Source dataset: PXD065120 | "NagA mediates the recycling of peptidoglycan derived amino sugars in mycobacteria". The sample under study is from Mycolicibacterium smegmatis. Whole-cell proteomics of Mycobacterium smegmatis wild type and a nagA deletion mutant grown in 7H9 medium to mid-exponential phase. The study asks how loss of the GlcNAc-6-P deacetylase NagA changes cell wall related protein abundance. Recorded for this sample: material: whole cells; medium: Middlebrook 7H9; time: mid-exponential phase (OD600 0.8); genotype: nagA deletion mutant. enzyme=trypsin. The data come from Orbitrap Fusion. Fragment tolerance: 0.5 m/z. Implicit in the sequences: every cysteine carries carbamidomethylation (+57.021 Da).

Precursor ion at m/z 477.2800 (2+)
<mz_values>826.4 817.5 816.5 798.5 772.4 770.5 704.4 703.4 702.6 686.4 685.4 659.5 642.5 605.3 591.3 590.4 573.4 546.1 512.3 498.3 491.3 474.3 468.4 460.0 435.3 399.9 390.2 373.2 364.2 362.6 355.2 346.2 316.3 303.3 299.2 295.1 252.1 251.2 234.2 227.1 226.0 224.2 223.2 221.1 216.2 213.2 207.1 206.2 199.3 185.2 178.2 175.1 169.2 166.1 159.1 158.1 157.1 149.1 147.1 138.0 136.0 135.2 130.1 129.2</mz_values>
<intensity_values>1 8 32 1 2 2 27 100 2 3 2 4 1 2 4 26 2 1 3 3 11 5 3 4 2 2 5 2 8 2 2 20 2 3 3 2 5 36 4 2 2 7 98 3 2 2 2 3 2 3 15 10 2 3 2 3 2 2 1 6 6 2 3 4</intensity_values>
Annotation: y1 +R (175.1), y4 +GGT (390.2), y5 +T (491.3), y6 +V (590.4), y7 +L (703.4), y8 +I (816.5), b2 +HI (251.2), b3 +L (364.2), y1-H2O (157.1), y1-NH3 (158.1), y3-NH3 (316.3), y4-NH3 (373.2), y5-NH3 (474.3), y7-H2O (685.4), y7-NH3 (686.4), b3-H2O (346.2), a2 (223.2), a4 (435.3), prec-H2O++ (468.4), y6 isotope (591.3), y7 isotope (704.4), y8 isotope (817.5)
Proposed sequence: HILVTGGTR
Confidence in the match: 99%
Other candidates: none found
Elemental formula: C41H72N14O12
Share of listed intensity explained: 77%
Protein: Short-chain dehydrogenase/reductase SDR (MSMEI_4026, I7GCW9)
Location: 9-17
Residues the ladder does not order: G6-T8